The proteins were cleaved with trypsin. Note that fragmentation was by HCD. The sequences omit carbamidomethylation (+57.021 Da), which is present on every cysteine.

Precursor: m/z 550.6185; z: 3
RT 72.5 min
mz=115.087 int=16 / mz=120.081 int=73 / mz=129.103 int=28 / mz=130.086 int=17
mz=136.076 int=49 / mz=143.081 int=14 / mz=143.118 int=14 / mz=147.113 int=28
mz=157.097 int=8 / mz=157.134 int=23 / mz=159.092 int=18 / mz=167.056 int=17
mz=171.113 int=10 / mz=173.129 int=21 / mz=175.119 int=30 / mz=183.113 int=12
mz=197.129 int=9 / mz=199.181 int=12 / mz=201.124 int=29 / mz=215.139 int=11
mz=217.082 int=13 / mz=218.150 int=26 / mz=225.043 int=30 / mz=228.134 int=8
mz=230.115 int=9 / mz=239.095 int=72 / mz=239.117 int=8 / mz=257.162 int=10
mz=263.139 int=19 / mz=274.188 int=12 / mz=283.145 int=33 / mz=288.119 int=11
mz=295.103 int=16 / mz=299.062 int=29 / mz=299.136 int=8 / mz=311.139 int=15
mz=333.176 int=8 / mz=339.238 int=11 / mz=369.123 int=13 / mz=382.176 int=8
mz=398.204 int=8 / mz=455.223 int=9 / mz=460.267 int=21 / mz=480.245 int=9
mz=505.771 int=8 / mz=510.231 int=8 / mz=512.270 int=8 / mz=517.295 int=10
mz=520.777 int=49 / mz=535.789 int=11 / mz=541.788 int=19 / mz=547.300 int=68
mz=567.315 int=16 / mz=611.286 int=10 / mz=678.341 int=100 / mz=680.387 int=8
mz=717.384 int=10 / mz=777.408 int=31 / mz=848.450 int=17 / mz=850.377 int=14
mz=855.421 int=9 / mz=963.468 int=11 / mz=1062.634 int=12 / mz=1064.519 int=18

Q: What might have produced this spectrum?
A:
* AASSVGITDAVMSWVR	99%

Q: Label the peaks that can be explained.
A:
- 115.087: a2
- 143.081: b2
- 159.092: immonium W
- 175.119: y1
- 230.115: b3
- 257.162: y2-NH3
- 274.188: y2
- 288.119: int. TDA
- 299.136: b4-H2O
- 398.204: b5-H2O
- 455.223: b6-H2O
- 460.267: y3
- 547.300: y4
- 678.341: y5
- 777.408: y6
- 848.450: y7
- 855.421: b10-H2O
- 963.468: y8
- 1064.519: y9

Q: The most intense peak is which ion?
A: You are looking at y5 at m/z 678.341, which corresponds to the last 5 residues (MSWVR), charge 1+.